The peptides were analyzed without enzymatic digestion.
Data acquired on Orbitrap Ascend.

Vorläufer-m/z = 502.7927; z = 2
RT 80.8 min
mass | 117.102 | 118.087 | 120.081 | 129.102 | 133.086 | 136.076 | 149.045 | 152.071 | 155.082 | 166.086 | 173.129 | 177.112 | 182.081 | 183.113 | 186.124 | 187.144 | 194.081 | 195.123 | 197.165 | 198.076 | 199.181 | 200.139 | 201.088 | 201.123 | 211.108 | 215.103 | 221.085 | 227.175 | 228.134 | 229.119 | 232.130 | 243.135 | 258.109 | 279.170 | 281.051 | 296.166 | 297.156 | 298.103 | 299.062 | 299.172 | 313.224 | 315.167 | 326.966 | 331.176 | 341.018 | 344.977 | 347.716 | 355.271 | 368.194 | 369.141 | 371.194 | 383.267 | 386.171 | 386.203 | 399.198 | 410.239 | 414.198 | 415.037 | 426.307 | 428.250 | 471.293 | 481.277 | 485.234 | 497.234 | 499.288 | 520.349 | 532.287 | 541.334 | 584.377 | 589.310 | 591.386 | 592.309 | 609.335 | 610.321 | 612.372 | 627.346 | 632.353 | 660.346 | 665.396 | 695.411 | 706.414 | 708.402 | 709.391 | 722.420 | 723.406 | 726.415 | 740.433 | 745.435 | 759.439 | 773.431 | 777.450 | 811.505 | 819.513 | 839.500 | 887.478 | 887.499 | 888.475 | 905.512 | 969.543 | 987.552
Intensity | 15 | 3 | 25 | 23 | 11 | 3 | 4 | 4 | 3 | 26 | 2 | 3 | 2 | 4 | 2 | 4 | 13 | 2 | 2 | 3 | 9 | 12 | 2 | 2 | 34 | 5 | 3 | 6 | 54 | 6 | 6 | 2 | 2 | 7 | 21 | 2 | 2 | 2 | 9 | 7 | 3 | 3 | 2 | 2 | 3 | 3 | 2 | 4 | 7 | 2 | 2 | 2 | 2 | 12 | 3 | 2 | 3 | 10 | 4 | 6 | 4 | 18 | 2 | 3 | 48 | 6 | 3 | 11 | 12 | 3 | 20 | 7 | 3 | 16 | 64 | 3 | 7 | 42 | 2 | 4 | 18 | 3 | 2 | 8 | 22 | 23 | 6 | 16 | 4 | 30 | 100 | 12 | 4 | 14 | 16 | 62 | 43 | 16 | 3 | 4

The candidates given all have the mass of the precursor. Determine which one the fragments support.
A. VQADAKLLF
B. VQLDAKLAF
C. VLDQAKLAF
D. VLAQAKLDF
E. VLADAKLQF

The answer is A. Ion types: b and y; matched: 13 for A, 5 for B, 3 for C, 3 for D and 3 for E.

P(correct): 99%
Peak annotations: 166.086 = y1 | 279.170 = y2 | 520.349 = y4 | 591.386 = y5 | 706.414 = y6 | 777.450 = y7 | 905.512 = y8 | 228.134 = b2 | 299.172 = b3 | 414.198 = b4 | 485.234 = b5 | 726.415 = b7 | 839.500 = b8 | 759.439 = y7-18 | 887.499 = y8-18 | 888.475 = y8-17 | 211.108 = b2-17 | 708.402 = b7-18 | 709.391 = b7-17 | 200.139 = a2 | 386.203 = a4 | 811.505 = a8 | 199.181 = internal LL-28 | 227.175 = internal LL | 258.109 = internal ADA | 313.224 = internal AKL | 315.167 = internal DAK | 355.271 = internal KLL | 426.307 = internal AKLL | 428.250 = internal DAKL | 120.081 = Imm-F